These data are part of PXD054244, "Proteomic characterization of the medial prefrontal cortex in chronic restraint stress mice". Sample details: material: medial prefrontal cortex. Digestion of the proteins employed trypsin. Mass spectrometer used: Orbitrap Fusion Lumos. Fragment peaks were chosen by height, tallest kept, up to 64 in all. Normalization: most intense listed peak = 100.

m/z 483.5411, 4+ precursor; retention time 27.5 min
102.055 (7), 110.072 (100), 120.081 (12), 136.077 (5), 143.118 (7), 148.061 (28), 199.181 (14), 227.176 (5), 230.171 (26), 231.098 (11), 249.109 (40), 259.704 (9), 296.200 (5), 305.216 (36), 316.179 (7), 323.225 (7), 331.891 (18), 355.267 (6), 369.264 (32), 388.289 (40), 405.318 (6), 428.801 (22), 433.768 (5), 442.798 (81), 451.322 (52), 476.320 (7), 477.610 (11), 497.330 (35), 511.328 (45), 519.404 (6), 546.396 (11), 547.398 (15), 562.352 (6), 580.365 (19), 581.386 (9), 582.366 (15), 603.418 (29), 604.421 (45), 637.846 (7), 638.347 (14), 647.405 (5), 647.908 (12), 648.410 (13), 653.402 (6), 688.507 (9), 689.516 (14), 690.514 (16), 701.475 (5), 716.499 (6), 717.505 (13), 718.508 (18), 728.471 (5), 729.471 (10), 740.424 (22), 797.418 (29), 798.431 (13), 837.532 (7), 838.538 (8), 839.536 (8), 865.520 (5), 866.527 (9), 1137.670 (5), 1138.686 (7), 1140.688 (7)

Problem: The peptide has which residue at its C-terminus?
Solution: The residue is lysine (K).

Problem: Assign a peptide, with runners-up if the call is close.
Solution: {"(tmtpro)-K(tmtpro)FHIGC(cam)EK(tmtpro)": "confident"}

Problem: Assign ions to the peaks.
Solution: 102.055 immonium E | 110.072 immonium H | 120.081 immonium F | 305.216 whole tag | 369.264 b1++ | 442.798 b2++ | 451.322 y1 | 511.328 b3++ | 562.352 y2-H2O | 580.365 y2 | 797.418 y4

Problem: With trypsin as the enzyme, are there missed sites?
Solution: Cleavage was missed after K1, for a total of 1.

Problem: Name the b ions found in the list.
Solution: b1, b2 and b3.